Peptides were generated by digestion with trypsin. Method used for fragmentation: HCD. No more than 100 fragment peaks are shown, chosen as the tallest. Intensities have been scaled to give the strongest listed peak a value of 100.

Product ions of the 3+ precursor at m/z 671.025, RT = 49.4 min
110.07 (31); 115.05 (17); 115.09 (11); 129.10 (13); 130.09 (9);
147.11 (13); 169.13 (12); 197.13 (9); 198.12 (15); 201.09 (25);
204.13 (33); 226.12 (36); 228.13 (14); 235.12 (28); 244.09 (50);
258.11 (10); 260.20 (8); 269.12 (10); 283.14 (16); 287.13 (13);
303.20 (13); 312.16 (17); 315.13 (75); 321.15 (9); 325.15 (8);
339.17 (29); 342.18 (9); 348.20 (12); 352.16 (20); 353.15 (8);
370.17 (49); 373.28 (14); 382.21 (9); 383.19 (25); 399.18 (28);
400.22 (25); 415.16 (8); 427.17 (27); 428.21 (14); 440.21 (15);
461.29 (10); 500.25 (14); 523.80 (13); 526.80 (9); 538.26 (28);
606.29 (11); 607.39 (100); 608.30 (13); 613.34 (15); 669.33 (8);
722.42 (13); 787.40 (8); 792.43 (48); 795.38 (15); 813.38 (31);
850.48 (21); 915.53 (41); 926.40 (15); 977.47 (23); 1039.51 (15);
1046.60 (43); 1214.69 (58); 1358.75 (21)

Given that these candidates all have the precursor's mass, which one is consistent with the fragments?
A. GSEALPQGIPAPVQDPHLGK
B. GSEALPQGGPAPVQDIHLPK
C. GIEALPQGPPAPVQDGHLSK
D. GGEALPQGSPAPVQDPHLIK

Option D: GGEALPQGSPAPVQDPHLIK. Matched b and y ion counts: 2 for A, 7 for B, 1 for C and 15 for D.

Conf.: very strong, 99%
Ions assigned:
ion	m/z
y1 +K	147.11
y2 +I	260.20
y3 +L	373.28
y5 +PH	607.39
y6 +D	722.42
y7 +Q	850.48
y9 +PV	1046.60
y9++	523.80
y11 +PA	1214.69
y13 +GS	1358.75
y15++ +PQ	792.43
b2 +GG	115.05
b3 +E	244.09
b4 +A	315.13
b5 +L	428.21
y1-H2O	129.10
y1-NH3	130.09
a4	287.13
a5	400.22
int(PV-CO)	169.13
int(PV)	197.13
int(PQ-CO)	198.12
int(EA)	201.09
int(PQ)	226.12
int(VQ)	228.13
int(PH)	235.12
int(GEA)	258.11
int(PQG)	283.14
int(PHL)	348.20
int(PQGS)	370.17
int(PVQD)	440.21
int(PHLI)	461.29
int(PQGSPA)	538.26
int(PAPVQD)	608.30
immonium H	110.07